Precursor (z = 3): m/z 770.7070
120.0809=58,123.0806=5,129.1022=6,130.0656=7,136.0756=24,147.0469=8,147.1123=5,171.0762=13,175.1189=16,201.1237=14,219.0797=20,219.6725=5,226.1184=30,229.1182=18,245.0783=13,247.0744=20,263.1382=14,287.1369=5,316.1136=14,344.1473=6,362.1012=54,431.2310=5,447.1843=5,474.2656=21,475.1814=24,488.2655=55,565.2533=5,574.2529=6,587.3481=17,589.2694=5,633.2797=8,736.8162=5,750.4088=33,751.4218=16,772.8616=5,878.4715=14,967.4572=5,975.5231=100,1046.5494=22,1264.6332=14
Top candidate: DMDLVEVN(+0.98)EAFAPQYLAVER 50%; or DMDLVEVNEAFAPQYLAVER with an M+1 precursor 45%
Deamidation and a 13C precursor both add about 1 Da.
From protein: 3-ketoacyl-CoA thiolase, mitochondrial (ACAA2, P42765); Position in protein: 313-332; Observed mass: 2309.099 Da
Marked peaks (first sequence): 975.5231: y8, 120.0809: imm(F), 488.2655: y8^2, 362.1012: b3, 750.4088: y6, 226.1184: internal PQ, 475.1814: b4, 136.0756: imm(Y), 474.2656: y4, 219.0797: a2, 247.0744: b2, 229.1182: internal DL, 587.3481: y5, 175.1189: y1, 878.4715: y7, 201.1237: internal DL-CO, 316.1136: internal N(+0.98)EA, 245.0783: internal N(+0.98)E, 344.1473: internal EVN(+0.98), 574.2529: b5, 287.1369: y2-NH3

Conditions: The sample was obtained from Homo sapiens. Proteins were proteolysed with trypsin. The spectra were recorded with HCD fragmentation.